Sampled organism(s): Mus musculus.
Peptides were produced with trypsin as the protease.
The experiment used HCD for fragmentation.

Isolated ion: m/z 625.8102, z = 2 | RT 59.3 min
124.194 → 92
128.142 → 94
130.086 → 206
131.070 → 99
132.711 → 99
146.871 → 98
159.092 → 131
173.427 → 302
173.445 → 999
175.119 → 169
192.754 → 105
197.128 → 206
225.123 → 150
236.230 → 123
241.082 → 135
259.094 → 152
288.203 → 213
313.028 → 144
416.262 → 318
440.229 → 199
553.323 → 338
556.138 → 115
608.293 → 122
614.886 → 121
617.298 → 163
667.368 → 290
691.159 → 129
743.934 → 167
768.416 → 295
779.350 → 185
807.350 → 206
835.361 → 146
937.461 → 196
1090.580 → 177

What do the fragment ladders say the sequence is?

For precursor m/z 625.8102 and charge 2+: neutral mass 1249.606 Da.

From the C-terminus, the y series, with water plus one proton (19.018) as its origin:
y1 175.119: +156.101 = R
y2 288.203: +113.084 = L/I
y3 416.262: +128.059 = Q
y4 553.323: +137.061 = H
y5 667.368: +114.045 = N
y6 768.416: +101.048 = T
Step from the last y ion to MH+: 482.20 = an unread stretch

Start at 1.007 (a proton) and follow the b series from the N-terminus:
b ion 225.123: +224.116 = an unread stretch
b ion 835.361: +610.238 = an unread stretch
The last b ion falls 397.24 short of MH+ minus water, which corresponds to an unread stretch

Between the cleavages of b 225.123 and y 768.416, by the precursor mass: 258.08 = tentatively E + E

Result: <gap 224.116><gap 258.08>TNHQLR, incomplete where a mass is shown. L stands for leucine or isoleucine, which have the same mass.

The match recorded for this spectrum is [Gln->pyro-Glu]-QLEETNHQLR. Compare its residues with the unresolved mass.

224.116: [Gln->pyro-Glu]-QL, 224.116 by calculation
258.08: EE, 258.085 by calculation
Whole peptide: calculated 1249.605 Da, measured 1249.606.

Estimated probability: 99%
Annotation: y1+ +R (175.12); y2+ +L (288.20); y3+ +Q (416.26); y4+ +H (553.32); y5+ +N (667.37); y6+ +T (768.42); b2+ +[Gln->pyro-Glu]-QL (225.12); b7+ (835.36); y7-H2O++ (440.23); a2+ (197.13); precursor-NH3++ (617.30)